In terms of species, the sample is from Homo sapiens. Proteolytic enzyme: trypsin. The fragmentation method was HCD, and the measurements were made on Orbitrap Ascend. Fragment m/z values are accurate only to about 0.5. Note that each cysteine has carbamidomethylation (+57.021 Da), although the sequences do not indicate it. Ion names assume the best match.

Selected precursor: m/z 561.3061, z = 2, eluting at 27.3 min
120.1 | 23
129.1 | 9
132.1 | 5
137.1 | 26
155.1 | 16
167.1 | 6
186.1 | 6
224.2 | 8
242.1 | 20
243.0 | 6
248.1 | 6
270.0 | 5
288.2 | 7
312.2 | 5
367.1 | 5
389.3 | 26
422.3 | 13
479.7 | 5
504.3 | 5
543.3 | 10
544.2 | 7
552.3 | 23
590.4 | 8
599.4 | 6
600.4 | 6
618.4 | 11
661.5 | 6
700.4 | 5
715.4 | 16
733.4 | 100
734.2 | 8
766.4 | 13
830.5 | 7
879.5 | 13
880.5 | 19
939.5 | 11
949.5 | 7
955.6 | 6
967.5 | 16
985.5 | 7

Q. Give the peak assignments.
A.
immonium F: 120.1
y(1)-H2O: 137.1
y(1): 155.1
y(2)-H2O: 224.2
y(2): 242.1
y(3): 389.3
b(4): 422.3
y(4): 504.3
parent-H2O++: 552.3
a(6): 590.4
b(6)-H2O: 600.4
b(6): 618.4
y(6): 700.4
b(7)-H2O: 715.4
b(7): 733.4
b(7) isotope: 734.2
b(8): 880.5
a(9): 939.5
b(9)-H2O: 949.5
y(9): 955.6
b(9): 967.5

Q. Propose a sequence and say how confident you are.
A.
1) R(+10.01)PSAPVDFSK(+8.01) (confidence 99%)

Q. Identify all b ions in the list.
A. b4, b6, b7, b8 and b9.

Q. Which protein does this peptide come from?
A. LRP chaperone MESD (MESD, Q14696), residues 86 to 95.

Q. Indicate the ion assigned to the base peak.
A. Assignment for m/z 733.4: b(7), i.e. the first 7 residues (RPSAPVD), charge 1+.

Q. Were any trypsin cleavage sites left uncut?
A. Missed sites: 0.